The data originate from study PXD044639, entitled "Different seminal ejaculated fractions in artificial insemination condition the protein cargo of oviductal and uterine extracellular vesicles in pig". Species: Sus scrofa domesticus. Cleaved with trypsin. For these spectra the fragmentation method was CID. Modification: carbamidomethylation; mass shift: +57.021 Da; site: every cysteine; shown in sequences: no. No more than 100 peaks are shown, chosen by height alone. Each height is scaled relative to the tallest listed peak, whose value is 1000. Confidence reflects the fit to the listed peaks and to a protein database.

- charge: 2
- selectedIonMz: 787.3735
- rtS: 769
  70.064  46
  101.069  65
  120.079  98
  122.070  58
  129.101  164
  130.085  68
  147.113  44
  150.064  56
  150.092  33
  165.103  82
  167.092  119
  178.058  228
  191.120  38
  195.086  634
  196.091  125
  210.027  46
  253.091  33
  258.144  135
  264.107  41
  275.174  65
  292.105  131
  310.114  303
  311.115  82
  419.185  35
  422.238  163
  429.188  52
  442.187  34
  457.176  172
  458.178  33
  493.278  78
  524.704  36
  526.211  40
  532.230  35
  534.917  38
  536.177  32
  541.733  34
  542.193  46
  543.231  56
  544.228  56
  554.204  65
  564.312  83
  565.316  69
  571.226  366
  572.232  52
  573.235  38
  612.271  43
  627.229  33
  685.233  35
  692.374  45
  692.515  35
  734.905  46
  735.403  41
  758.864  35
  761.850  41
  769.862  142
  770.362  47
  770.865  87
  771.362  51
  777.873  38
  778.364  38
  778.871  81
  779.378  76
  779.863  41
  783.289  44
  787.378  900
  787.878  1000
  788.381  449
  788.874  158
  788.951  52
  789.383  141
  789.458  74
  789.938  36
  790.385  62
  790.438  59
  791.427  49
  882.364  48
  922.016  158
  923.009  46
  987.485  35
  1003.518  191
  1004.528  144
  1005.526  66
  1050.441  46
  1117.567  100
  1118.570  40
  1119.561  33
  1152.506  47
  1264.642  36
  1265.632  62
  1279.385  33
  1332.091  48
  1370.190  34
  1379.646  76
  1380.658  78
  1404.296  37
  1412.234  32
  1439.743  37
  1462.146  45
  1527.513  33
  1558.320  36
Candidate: GHDFNPDVQAAFQK, probability 0.99
Monoisotopic mass: 1572.7321 Da | Error: +0.2 ppm | Matched intensity: 45% | Bond coverage: 12 of 13 | Order not shown by the fragments: P6-D7
Fragment assignments:
| m/z | ion |
|---|---|
| 70.064 | imm. P |
| 120.079 | imm. F |
| 129.101 | y_1-H2O |
| 130.085 | y_1-NH3 |
| 147.113 | y_1 |
| 167.092 | a_2 |
| 195.086 | b_2 |
| 196.091 | b_2 isotope |
| 253.091 | internal HD |
| 258.144 | y_2-NH3 |
| 275.174 | y_2 |
| 292.105 | b_3-H2O |
| 310.114 | b_3 |
| 311.115 | b_3 isotope |
| 422.238 | y_3 |
| 429.188 | a_4 |
| 457.176 | b_4 |
| 458.178 | b_4 isotope |
| 493.278 | y_4 |
| 532.230 | b_10-H2O++ |
| 543.231 | a_5 |
| 554.204 | b_5-NH3 |
| 564.312 | y_5 |
| 571.226 | b_5 |
| 572.232 | b_5 isotope |
| 573.235 | b_5 2nd isotope |
| 692.374 | y_6 |
| 758.864 | y_13++ |
| 778.364 | prec-H2O++ |
| 778.871 | prec-NH3++ |
| 779.378 | prec-NH3++ isotope |
| 783.289 | b_7 |
| 791.427 | y_7 |
| 882.364 | b_8 |
| 1003.518 | y_9 |
| 1004.528 | y_9 isotope |
| 1005.526 | y_9 2nd isotope |
| 1117.567 | y_10 |
| 1118.570 | y_10 isotope |
| 1152.506 | b_11 |
| 1264.642 | y_11 |
| 1379.646 | y_12 |
| 1380.658 | y_12 isotope |